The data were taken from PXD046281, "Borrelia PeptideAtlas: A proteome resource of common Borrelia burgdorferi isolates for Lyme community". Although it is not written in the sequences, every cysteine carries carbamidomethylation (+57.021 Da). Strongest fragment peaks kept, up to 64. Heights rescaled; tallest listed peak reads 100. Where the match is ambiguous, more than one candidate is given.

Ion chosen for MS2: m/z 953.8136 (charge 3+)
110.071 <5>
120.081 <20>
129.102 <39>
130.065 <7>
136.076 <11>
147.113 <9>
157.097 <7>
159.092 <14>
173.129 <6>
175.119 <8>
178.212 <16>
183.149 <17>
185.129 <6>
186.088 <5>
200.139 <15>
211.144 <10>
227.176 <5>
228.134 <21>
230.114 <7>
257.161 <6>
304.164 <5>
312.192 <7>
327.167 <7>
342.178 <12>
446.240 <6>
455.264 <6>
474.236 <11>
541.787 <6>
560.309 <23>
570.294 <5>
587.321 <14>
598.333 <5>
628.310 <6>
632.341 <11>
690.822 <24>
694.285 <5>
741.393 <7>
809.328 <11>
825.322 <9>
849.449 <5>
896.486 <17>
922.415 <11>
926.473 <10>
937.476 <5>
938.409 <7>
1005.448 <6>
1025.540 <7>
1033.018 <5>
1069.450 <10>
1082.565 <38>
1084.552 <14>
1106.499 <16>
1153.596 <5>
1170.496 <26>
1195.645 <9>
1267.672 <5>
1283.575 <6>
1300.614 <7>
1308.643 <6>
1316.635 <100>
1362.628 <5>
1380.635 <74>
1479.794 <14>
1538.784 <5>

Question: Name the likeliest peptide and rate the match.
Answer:
  NLNLKPTDWIAGGVPLTMLMNM[Oxidation]EER (prob. 0.85)
  NLNLKPTDWIAGGVPLTMLM[Oxidation]NMEER (prob. 0.10)
  NLNLKPTDWIAGGVPLTM[Oxidation]LMNMEER (prob. 0.05)

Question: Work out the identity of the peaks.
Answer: 129.102 is GV-CO internal, 157.097 is GV internal, 159.092 is imm W, 175.119 is y1+, 183.149 is PL-CO internal, 185.129 is IA internal, 186.088 is AGG internal, 200.139 is a2+, 211.144 is PL internal, 228.134 is b2+, 304.164 is y2+, 312.192 is PLT internal, 342.178 is b3+, 455.264 is b4+, 541.787 is b9++, 598.333 is b10++, 690.822 is y11++, 694.285 is y5+, 825.322 is y6+, 896.486 is b8+, 938.409 is y7+, 1005.448 is y8-CH4SO+, 1069.450 is y8+, 1082.565 is b9+, 1106.499 is y9-CH4SO+, 1170.496 is y9+, 1195.645 is b10+, 1283.575 is y10+, 1316.635 is y11-CH4SO+, 1362.628 is y11-H2O+, 1380.635 is y11+, 1479.794 is b14+

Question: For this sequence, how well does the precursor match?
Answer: The m/z should be 953.8116 in theory, so the error is +2.1 ppm.